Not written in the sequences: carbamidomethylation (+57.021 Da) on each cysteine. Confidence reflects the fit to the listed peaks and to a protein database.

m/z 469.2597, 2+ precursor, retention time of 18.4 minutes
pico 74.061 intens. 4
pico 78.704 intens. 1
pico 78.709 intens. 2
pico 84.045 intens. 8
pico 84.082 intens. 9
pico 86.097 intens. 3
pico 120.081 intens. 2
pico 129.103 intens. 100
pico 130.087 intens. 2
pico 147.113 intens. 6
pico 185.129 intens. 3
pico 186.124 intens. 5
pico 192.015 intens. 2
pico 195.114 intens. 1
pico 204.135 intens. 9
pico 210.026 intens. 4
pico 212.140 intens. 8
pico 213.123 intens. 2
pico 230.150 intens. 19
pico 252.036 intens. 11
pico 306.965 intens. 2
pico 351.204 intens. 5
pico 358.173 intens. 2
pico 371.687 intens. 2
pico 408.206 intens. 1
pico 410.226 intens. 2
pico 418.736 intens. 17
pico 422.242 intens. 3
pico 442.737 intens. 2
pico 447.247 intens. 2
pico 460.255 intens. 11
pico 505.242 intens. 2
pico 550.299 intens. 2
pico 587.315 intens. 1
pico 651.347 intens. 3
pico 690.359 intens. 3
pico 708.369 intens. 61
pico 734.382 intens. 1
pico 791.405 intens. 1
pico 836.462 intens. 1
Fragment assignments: y1-H2O 129.103 | y7 708.369 | b2 230.150 | y8++ 418.736 | parent-H2O++ 460.255 | imm. K-NH3 84.082 | y2 204.135 | imm. Q-NH3 84.045 | b2-H2O 212.140 | y1 147.113 | y3 351.204 | y2-H2O 186.124 | a1 74.061 | y4 422.242 | y7-H2O 690.359 | y6 651.347 | internal-GTQA 358.173 | y1-NH3 130.087 | b2-NH3 213.123 | imm. F 120.081 | y5 550.299 | y8-NH3++ 410.226 | b7 734.382 | y8 836.462 | b8 791.405 | b6 587.315
Peptide call: TKGTQAFGK (0.99)
Mods: none
Chemical formula: C41H68N12O13
Precursor mass error: +2.1 ppm
Measured neutral mass: 936.505 Da
Stretches of unproven order: none

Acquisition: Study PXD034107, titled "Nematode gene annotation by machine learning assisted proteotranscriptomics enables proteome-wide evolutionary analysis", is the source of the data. Origin (species): Caenorhabditis elegans. Conditions of this sample: fraction: gel slice 7. Protease for the digest: trypsin. MS2 spectra: HCD, acquired on Q Exactive.